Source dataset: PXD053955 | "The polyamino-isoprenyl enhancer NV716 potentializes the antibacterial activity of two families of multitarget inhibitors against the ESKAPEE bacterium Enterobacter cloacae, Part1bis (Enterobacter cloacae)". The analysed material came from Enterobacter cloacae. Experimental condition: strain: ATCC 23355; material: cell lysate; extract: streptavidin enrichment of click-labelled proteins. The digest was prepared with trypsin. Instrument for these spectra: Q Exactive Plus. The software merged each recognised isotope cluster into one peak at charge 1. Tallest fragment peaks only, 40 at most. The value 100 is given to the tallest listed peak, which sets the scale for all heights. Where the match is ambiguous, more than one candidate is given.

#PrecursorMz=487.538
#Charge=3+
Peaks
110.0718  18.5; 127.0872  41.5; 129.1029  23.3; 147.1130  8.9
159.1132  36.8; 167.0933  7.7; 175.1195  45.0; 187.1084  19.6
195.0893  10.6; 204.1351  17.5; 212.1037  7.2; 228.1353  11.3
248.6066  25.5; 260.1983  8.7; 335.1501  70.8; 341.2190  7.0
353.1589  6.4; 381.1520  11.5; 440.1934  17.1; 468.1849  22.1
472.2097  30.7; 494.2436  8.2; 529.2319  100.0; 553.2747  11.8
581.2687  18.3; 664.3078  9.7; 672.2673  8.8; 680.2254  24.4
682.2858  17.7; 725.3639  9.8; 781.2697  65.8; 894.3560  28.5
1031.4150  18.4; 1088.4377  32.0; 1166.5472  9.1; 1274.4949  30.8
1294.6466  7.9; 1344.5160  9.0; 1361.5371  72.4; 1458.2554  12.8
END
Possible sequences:
#1 VSGEGHITC(triox)GHC(cam)R [90%]
Mods: trioxidation on C9 and carbamidomethylation on C12
Calculated mass: 1459.5932 Da
Matched intensity: 68%
Cleavages seen: 11 of 12
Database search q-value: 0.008
Taxon: Enterobacter cloacae
Precursor neutral mass: 1459.592 Da
Peak labels: y1 at 175.1195 | y2 at 335.1501 | y3 at 472.2097 | y4 at 529.2319 | y5 at 680.2254 | y6 at 781.2697 | y7 at 894.3560 | y8 at 1031.4150 | y9 at 1088.4377 | y11 at 1274.4949 | y12 at 1361.5371 | b2 at 187.1084 | y12-17 at 1344.5160 | y12-18^2 at 672.2673 | a2 at 159.1132 | int(GH-28) at 167.0933 | int(GH) at 195.0893 | int(GEGH) at 381.1520 | imm. H at 110.0718